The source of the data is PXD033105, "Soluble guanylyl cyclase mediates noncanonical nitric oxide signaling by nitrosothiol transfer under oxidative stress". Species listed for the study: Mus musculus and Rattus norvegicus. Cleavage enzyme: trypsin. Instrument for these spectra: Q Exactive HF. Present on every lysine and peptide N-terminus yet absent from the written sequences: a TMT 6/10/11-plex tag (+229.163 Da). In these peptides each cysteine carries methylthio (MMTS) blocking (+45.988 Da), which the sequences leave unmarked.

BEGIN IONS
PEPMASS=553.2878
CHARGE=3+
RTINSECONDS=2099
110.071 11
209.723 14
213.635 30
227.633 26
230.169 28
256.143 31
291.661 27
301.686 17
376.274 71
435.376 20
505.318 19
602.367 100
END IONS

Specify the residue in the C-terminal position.
Residue: lysine (K).

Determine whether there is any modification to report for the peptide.
No, none to report.

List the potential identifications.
{"SHGAEGGSGSPEK": "very strong, 99%"}

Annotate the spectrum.
- H immonium, 110.071
- b2(2+), 227.633
- tag ion, 230.169
- b3(2+), 256.143
- b4(2+), 291.661
- y3(2+), 301.686
- y1, 376.274
- y2, 505.318
- y3, 602.367

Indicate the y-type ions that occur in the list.
y1, y2 and y3.

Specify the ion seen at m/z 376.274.
m/z 376.274 is y1: the last residue (K), charge 1+.

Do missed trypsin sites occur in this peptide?
The peptide contains none.

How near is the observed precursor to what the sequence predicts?
By calculation the m/z is 553.2897, which means an error of -3.5 ppm.